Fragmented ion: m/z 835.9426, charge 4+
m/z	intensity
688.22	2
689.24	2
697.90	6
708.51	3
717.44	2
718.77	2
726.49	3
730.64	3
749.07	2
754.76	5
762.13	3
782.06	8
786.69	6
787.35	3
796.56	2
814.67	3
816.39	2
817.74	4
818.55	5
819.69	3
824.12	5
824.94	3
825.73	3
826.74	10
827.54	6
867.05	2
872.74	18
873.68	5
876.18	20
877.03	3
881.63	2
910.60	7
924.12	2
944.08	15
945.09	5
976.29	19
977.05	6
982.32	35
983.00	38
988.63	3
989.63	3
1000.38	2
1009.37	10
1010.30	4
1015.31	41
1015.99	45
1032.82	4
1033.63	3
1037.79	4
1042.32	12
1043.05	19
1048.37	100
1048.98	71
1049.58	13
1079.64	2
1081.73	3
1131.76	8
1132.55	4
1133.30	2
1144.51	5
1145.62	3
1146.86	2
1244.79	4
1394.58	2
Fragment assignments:
717.44 y6+
726.49 b7+
826.74 y15++
872.74 y24+++
876.18 y16++
944.08 y26+++
976.29 y18++
982.32 y27+++
1015.31 y28+++
1042.32 y29-H2O+++
1048.37 y9+ or y29+++
1079.64 b10+
What it could be: {"VVVVDTLKPQPTISLVEDTGSNN[Deamidated]TDKITNNK": 0.30, "VVVVDTLKPQPTISLVEDTGSN[Deamidated]NTDKITNNK": 0.25, "VVVVDTLKPQPTISLVEDTGSNNTDKITNN[Deamidated]K": 0.15, "VVVVDTLKPQPTISLVEDTGSNNTDKITN[Deamidated]NK": 0.15}
The fragments leave the site open.
Observed mass: 3339.741 Da

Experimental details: The study's record names Bathymodiolus thermophilus and Bathymodiolus azoricus. Sample conditions: material: gill tissue. Digest: trypsin. The fragment scans are low resolution (about ±0.5 m/z).